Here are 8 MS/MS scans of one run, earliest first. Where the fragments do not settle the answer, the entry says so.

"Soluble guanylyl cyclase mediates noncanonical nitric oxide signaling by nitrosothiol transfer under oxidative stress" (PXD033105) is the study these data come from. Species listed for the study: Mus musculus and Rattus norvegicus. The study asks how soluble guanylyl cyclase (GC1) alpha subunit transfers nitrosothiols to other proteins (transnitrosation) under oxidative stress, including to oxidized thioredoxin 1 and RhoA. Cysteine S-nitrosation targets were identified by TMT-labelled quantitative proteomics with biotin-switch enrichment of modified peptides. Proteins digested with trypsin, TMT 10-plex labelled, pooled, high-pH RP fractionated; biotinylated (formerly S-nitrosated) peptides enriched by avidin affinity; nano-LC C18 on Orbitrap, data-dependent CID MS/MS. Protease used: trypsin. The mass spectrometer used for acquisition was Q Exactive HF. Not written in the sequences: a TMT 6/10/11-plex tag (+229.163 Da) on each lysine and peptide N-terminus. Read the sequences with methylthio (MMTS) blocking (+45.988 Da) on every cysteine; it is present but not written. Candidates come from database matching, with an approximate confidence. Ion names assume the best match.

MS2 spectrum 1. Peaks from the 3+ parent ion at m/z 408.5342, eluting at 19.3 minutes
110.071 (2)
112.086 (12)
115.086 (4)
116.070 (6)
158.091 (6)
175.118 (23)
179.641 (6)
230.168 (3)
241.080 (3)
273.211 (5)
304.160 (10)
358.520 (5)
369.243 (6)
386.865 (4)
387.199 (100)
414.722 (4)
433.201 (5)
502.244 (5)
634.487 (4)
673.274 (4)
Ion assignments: -
Candidate: unknown

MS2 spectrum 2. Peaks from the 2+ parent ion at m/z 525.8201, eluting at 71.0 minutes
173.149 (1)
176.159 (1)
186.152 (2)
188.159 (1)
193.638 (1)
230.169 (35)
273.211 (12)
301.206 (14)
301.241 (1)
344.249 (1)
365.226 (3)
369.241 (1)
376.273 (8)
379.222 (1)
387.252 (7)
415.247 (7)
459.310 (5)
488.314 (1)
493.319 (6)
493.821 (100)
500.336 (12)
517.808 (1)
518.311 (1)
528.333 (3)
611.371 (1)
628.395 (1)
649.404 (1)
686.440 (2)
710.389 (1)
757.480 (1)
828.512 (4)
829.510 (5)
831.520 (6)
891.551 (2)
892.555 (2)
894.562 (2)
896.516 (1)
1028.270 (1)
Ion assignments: -
Candidate: no reliable match

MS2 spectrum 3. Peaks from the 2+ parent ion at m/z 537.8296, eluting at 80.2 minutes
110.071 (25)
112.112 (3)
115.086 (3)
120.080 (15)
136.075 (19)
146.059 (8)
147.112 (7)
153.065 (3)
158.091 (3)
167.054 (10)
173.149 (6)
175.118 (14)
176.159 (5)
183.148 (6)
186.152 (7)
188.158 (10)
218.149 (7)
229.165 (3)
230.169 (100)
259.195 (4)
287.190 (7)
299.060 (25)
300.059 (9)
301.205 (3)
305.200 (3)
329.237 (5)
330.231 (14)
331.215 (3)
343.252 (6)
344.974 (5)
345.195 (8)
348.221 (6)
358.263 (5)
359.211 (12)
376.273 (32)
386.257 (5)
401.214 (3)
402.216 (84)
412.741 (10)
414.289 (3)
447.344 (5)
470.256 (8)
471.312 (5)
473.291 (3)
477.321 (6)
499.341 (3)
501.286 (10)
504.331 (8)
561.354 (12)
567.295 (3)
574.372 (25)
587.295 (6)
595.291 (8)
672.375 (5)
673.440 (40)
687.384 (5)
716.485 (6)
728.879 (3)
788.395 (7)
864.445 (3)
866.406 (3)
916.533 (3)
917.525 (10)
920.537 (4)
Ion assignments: -
Candidate: unassigned

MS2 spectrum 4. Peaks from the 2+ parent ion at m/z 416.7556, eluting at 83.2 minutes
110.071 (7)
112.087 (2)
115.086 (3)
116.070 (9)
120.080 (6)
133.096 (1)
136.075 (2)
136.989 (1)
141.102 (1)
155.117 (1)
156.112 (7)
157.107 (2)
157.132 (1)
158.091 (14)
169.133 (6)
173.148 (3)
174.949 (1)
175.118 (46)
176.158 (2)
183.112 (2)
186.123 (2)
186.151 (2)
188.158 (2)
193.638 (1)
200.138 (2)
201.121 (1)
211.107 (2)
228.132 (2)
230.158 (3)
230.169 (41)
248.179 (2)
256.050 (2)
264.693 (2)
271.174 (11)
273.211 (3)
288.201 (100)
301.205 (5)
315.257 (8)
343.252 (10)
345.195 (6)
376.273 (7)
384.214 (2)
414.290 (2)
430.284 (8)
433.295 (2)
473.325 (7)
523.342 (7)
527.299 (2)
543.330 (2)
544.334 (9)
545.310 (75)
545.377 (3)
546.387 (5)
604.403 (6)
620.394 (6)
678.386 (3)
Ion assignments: -
Candidate: none found

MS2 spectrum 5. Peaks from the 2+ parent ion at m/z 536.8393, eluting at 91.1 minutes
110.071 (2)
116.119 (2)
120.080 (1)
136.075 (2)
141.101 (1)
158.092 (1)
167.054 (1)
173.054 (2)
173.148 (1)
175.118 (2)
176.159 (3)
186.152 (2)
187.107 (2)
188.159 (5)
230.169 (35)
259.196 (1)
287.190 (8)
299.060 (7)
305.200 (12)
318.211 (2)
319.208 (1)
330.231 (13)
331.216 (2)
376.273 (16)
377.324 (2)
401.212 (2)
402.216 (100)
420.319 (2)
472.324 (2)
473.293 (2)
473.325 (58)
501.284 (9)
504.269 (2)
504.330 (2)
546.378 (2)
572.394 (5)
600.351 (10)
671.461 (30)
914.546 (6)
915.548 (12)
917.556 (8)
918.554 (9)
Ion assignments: -
Candidate: no reliable match

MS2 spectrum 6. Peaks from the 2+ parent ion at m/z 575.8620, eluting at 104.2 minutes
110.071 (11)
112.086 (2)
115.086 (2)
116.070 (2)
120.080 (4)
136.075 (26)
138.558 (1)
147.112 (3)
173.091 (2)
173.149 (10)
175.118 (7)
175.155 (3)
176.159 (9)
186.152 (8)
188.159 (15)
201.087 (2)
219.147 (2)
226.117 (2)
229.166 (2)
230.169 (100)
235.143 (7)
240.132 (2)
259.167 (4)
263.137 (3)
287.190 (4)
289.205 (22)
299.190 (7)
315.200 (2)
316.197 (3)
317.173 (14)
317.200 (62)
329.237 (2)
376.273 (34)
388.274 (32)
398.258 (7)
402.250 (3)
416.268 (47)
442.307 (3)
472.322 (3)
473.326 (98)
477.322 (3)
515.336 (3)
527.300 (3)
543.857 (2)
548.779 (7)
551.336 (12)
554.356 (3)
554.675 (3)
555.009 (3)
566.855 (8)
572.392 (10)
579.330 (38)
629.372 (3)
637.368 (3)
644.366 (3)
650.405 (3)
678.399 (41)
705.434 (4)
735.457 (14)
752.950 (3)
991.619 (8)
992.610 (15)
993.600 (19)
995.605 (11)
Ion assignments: -
Candidate: none found

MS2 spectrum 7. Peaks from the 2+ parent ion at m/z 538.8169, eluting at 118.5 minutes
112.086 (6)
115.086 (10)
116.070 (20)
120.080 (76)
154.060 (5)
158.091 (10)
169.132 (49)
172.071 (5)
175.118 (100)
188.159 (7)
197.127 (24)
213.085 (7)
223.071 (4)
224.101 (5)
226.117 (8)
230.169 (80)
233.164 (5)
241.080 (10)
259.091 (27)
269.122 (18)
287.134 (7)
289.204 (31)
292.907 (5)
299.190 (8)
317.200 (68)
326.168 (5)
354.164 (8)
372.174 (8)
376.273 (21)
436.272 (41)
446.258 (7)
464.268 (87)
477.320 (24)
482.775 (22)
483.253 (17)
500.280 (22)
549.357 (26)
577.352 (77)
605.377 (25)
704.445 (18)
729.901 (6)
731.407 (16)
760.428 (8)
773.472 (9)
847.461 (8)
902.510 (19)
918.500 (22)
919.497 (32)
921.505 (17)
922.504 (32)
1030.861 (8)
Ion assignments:
* 175.118 = y1 +R
* 500.280 = y4 +PVE
* 760.428 = y6 +FI
* 317.200 = b1 +S
* 464.268 = b2 +F
* 577.352 = b3 +I
* 773.472 = b5 +PV
* 902.510 = b6 +E
* 158.091 = y1-NH3
* 287.134 = y2-NH3
* 483.253 = y4-NH3
* 446.258 = b2-H2O
* 289.204 = a1
* 436.272 = a2
* 549.357 = a3
* 169.132 = int(PV-CO)
* 197.127 = int(PV)
* 326.168 = int(PVE)
* 112.086 = R-NH3 immonium
* 120.080 = F immonium
* 230.169 = tag ion
Candidate: SFIPVER (uncertain, 55%) or none of these (uncertain, 45%)

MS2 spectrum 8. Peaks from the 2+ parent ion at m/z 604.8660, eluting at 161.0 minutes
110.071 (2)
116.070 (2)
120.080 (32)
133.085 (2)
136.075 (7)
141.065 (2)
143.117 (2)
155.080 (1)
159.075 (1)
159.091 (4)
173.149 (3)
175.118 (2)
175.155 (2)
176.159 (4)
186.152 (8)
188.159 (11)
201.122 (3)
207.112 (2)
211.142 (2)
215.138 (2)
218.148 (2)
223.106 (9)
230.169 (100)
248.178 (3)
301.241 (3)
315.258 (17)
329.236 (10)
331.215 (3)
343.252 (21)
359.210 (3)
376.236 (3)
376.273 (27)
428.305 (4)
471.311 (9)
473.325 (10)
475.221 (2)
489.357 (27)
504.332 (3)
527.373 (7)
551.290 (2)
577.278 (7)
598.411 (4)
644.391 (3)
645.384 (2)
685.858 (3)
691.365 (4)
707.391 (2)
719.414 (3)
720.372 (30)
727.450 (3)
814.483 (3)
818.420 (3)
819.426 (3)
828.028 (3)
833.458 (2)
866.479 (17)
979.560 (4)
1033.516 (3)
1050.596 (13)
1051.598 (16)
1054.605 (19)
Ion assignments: -
Candidate: none found